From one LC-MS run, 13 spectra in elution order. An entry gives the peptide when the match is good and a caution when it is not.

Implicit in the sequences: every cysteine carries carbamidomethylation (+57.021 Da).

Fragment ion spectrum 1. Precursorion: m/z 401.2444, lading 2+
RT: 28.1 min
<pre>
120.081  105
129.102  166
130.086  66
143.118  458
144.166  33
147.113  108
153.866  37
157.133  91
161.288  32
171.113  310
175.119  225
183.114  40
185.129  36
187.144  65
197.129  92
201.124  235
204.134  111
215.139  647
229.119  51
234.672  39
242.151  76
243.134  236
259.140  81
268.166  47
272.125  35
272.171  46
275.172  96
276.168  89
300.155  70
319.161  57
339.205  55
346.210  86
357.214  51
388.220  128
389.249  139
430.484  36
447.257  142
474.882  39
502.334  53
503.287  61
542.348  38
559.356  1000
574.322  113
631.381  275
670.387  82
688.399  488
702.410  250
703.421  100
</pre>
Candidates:
1. LEGIITR 45%
2. LEGLLTR 45%
These differ only by I and L, which have the same mass.
Peak labels under the best match:
internal GI-CO 143.118
internal GI 171.113
y1 175.119
a2 215.139
b2 243.134
y2-NH3 259.140
y2 276.168
b3 300.155
y3 389.249
y4 502.334
y5 559.356
y6-H2O 670.387
y6 688.399

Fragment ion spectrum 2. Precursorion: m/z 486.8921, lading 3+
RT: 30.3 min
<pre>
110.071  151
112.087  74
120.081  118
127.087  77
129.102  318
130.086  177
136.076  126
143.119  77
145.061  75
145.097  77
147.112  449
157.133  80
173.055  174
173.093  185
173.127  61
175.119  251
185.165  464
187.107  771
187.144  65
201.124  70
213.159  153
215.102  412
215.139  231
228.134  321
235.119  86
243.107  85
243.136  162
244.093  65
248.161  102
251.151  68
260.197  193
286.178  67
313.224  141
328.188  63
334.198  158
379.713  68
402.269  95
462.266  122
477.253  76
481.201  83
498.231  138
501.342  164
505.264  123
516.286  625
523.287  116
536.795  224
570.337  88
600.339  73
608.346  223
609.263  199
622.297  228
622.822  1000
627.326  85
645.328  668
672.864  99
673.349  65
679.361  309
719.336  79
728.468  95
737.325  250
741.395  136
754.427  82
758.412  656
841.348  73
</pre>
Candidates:
1. HLDDQLDCSSLR 90%
Chemical formula: C58H95N19O23S
Source protein: Trafficking protein particle complex subunit 10 (Trappc10, Q3TLI0)
Order not shown by the fragments: H1-L2, S9-L11
Peak labels:
H immonium 110.071
R-NH3 immonium 112.087
y1 175.119
b2 251.151
y4 462.266
b4 481.201
b5 609.263
y5 622.297
y6 737.325

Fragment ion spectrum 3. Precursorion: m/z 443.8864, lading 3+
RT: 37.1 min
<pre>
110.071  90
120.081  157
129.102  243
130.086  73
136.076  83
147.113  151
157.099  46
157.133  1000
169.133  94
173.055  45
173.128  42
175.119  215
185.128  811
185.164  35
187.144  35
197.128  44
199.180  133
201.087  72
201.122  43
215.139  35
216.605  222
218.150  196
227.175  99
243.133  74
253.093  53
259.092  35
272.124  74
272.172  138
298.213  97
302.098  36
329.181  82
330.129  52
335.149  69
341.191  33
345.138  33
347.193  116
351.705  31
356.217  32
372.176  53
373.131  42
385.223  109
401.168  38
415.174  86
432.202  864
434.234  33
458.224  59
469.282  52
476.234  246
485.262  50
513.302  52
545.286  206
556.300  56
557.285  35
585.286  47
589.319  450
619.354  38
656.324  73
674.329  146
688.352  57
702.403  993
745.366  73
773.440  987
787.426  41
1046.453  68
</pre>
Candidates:
1. ALVGDEAELPCR 99%
Chemical formula: C55H92N16O20S
Source protein: Myelin-oligodendrocyte glycoprotein (Mog, Q61885)
Order not shown by the fragments: A1-L2, G4-E6
Peak labels:
a2 157.133
y1 175.119
b2 185.128
y3++ 216.605
internal VGD 272.124
internal GDE 302.098
internal EAE 330.129
y2 335.149
internal VGDE 401.168
y3-NH3 415.174
y3 432.202
y4 545.286
b6 585.286
b7 656.324
y5 674.329
y6 745.366
y9 1046.453

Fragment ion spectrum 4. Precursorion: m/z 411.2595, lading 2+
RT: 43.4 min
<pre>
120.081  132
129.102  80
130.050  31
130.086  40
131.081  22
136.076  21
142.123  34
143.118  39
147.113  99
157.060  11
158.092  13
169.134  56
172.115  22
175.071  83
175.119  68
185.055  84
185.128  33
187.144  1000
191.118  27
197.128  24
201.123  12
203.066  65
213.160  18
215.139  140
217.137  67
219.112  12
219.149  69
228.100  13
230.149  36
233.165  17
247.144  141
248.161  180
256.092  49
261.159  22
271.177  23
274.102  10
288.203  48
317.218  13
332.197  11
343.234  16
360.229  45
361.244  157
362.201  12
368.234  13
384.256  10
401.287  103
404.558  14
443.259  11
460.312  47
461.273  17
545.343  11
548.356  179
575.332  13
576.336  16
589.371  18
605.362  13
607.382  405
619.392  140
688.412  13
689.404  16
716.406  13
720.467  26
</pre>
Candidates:
1. TIFVLTK 95%
Chemical formula: C40H68N8O10
Order not shown by the fragments: none
Peak labels:
F immonium 120.081
y1-H2O 129.102
y1-NH3 130.086
y1 147.113
a2 187.144
b2-H2O 197.128
internal VL 213.160
b2 215.139
internal FV-CO 219.149
y2-H2O 230.149
internal IF-CO 233.165
internal FV 247.144
y2 248.161
internal IF 261.159
y3-H2O 343.234
internal IFV 360.229
y3 361.244
y4 460.312
b4 461.273
y5-H2O 589.371
y5 607.382
y6 720.467

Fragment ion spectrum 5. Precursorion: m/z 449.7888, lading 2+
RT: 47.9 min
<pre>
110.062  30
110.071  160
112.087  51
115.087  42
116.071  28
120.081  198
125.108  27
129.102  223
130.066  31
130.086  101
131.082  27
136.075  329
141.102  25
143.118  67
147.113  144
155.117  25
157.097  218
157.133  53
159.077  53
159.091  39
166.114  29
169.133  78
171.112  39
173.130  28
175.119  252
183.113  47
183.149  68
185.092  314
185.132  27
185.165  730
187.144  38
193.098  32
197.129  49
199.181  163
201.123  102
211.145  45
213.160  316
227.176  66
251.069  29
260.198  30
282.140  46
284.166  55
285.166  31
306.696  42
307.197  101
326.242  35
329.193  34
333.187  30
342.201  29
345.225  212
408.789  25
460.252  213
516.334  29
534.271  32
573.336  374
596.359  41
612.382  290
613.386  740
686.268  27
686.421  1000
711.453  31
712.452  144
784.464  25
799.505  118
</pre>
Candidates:
1. VILLDVAR 95%
Chemical formula: C41H75N11O11
Order not shown by the fragments: V6-A7
Peak labels:
R-NH3 immonium 112.087
internal VA-CO 143.118
internal VA 171.112
y1 175.119
a2 185.165
internal IL-CO 199.181
b2 213.160
internal IL 227.176
b3 326.242
internal LLD 342.201
y3 345.225
y4 460.252
y5 573.336
y6 686.421
y7 799.505

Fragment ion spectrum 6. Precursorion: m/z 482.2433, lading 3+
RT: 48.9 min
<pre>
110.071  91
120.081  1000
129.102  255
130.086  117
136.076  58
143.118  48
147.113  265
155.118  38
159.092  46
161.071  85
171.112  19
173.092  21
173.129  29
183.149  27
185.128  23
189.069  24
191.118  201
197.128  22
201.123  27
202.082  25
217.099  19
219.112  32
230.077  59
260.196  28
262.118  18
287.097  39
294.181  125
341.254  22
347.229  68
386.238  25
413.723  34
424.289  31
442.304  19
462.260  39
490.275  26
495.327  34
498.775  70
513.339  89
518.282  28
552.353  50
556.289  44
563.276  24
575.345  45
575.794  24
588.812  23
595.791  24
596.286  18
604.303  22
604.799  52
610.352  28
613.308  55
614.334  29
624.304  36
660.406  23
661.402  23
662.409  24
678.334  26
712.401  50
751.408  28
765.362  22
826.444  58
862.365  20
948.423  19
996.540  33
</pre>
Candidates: no confident match

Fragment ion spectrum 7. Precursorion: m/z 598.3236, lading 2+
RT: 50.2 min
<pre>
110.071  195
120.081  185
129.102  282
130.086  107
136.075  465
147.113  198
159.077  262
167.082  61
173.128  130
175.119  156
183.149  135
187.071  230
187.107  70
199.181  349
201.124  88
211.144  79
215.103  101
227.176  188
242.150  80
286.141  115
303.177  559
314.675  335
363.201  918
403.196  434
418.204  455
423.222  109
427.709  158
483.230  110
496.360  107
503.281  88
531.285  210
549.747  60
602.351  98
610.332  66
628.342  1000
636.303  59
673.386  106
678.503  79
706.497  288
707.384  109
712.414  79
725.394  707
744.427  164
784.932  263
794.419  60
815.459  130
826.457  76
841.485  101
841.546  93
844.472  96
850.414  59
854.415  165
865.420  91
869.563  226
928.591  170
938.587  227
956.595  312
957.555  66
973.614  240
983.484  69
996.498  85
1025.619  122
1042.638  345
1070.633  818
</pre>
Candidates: no peptide assigned

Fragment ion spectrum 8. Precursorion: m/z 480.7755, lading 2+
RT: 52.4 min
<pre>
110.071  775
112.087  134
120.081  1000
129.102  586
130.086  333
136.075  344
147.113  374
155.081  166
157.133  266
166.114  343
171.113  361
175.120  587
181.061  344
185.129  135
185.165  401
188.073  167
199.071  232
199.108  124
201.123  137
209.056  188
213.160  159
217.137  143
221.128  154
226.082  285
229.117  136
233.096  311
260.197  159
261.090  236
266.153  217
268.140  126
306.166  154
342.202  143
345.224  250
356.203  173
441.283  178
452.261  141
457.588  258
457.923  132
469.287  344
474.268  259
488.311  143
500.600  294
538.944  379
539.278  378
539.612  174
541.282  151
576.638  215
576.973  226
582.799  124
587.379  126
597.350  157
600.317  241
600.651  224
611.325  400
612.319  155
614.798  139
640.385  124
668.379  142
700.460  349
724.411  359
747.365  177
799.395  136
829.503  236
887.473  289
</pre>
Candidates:
1. MELVEVLK 90%
Chemical formula: C43H77N9O13S
Source protein: NADH dehydrogenase [ubiquinone] 1 alpha subcomplex subunit 12 (Ndufa12, Q7TMF3)
Order not shown by the fragments: E5-V6
Peak labels:
y1-H2O 129.102
y1-NH3 130.086
y1 147.113
a2 233.096
y2 260.197
b2 261.090
y4 488.311
y5 587.379
y6 700.460
y7 829.503
Likely interfering peptide: ENPTTFM[Oxidation]GHYLHEVAR (4+, m/z 480.23): y1 175.120, y3 345.224, y4 474.268, y5 611.325, y6 724.411, y7 887.473

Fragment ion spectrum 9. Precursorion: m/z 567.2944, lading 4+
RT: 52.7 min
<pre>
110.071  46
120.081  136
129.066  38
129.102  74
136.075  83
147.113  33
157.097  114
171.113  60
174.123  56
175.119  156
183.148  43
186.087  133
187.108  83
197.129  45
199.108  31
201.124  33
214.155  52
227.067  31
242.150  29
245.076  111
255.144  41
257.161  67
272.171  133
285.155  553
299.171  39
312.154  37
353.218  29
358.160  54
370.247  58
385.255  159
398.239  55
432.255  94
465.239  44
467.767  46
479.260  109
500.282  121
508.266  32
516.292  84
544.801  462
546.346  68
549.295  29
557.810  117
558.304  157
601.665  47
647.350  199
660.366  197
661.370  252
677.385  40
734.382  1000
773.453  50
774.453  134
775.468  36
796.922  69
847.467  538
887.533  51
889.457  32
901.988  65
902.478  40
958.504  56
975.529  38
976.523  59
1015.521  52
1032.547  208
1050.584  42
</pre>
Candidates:
1. M[Oxidation]TTNPIYEHIGYATLLREK 90%
Chemical formula: C101H160N26O31S
Order not shown by the fragments: M1-N4, P5-I6, Y7-I10, G11-L16, R17-E18
Peak labels:
H immonium 110.071
y1-H2O 129.102
Y immonium 136.075
y1 147.113
y3 432.255
y15+++ 601.665
y13++ 796.922
y15++ 901.988
y9 1050.584

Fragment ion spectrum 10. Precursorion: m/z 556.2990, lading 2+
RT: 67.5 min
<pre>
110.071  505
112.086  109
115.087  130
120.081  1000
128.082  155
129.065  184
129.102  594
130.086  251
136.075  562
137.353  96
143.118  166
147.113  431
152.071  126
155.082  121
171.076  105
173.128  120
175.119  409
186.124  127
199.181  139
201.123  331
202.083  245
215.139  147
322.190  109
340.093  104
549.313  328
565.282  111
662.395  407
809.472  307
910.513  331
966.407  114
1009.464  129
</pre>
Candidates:
1. SNTFLNIFR 99%
Chemical formula: C51H78N14O14
Order not shown by the fragments: S1-N2, N6-I7
Peak labels:
R-NH3 immonium 112.086
F immonium 120.081
y1 175.119
b2 202.083
y2 322.190
y4 549.313
y5 662.395
y6 809.472
y7 910.513

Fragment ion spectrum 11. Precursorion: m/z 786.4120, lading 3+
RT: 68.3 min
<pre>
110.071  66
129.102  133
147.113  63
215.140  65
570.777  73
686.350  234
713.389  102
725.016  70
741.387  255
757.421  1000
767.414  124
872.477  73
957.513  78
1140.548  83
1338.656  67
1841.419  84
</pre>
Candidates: not identified

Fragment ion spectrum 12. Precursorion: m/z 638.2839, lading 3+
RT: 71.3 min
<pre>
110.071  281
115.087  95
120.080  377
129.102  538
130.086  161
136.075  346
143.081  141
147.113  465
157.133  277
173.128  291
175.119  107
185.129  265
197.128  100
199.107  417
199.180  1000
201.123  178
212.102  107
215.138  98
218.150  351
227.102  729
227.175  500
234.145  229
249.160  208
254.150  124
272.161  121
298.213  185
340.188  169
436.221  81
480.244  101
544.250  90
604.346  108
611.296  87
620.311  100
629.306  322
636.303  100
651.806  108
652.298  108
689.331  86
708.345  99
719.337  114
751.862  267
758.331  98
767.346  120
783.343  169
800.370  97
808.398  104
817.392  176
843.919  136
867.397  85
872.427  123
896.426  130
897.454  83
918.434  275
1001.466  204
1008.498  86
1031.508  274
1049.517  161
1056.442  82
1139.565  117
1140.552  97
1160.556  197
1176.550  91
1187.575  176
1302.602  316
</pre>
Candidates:
1. AAQTAEDAMQIM[Oxidation]EQMTK 60%
2. AAQTAEDAMQIMEQM[Oxidation]TK 25%
The fragments leave the site open.
Peak labels under the best match:
a2 115.087
y1-H2O 129.102
y1-NH3 130.086
b2 143.081
y1 147.113
y5 636.303
y6-CH4SO 719.337
b8 758.331
y6 783.343
y7 896.426

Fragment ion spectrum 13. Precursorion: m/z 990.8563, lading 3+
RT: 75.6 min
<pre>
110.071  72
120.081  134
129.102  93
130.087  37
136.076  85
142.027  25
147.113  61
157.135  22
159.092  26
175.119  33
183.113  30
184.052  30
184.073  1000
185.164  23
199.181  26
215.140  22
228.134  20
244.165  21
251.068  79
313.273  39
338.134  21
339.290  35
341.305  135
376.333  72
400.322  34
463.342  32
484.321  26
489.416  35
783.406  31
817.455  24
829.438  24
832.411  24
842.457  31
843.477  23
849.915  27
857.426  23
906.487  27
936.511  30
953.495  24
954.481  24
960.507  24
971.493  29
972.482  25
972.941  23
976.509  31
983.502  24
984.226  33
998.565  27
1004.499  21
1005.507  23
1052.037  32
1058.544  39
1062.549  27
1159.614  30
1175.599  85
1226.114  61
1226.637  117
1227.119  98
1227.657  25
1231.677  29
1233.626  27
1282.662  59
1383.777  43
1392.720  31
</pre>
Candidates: unassigned

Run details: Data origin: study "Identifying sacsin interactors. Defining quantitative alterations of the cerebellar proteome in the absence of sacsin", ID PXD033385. Species listed for the study: Homo sapiens and Mus musculus. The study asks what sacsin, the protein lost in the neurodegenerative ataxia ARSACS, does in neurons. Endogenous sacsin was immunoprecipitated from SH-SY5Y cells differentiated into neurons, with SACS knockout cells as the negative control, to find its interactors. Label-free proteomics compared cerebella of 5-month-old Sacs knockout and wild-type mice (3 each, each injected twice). The sample: strain: C57BL/6; material: cerebellum; genotype: Sacs knockout; extract: whole tissue lysate (8 M urea); method: Orbitrap Exploris 480. Digestion enzyme: trypsin. Fragmentation = HCD.